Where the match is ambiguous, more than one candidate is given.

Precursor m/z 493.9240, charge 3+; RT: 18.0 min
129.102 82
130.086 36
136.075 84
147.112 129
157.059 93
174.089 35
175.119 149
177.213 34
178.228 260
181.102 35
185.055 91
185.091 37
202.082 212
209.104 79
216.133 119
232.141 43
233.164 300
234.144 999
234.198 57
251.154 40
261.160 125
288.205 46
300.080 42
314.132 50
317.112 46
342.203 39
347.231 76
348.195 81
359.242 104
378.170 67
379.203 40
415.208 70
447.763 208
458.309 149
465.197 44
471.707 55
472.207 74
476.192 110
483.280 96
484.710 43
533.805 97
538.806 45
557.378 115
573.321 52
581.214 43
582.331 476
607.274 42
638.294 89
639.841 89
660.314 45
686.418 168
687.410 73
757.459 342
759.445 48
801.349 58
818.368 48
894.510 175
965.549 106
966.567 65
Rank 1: SNDPTAHAEVVAIR
Estimated confidence: 0.99
Modified residues: none | Formula: C62H102N20O22 | Cleavages seen: 12 of 13 | Source protein: Uncharacterized protein (I4F81_002743, A0ACC3BR70) | Precursor neutral mass: 1478.750 Da | Stretches of unproven order: S1-N2
Annotation: 174.089 -> a2 | 175.119 -> y1 | 185.055 -> b2-NH3 | 202.082 -> b2 | 209.104 -> int. AH | 288.205 -> y2 | 300.080 -> b3-NH3 | 317.112 -> b3 | 359.242 -> y3 | 447.763 -> y8 2+ | 458.309 -> y4 | 483.280 -> y9 2+ | 533.805 -> y10 2+ | 557.378 -> y5 | 573.321 -> y11-H2O 2+ | 582.331 -> y11 2+ | 639.841 -> y12 2+ | 686.418 -> y6 | 757.459 -> y7 | 894.510 -> y8 | 965.549 -> y9

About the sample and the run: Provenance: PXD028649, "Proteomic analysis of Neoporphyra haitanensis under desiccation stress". Sample organism: Pyropia haitanensis. The sample: material: thalli; treatment: desiccation to 5% relative water content. Peptides were produced with trypsin as the protease. Precursors were fragmented using HCD; instrument: Orbitrap Fusion Lumos.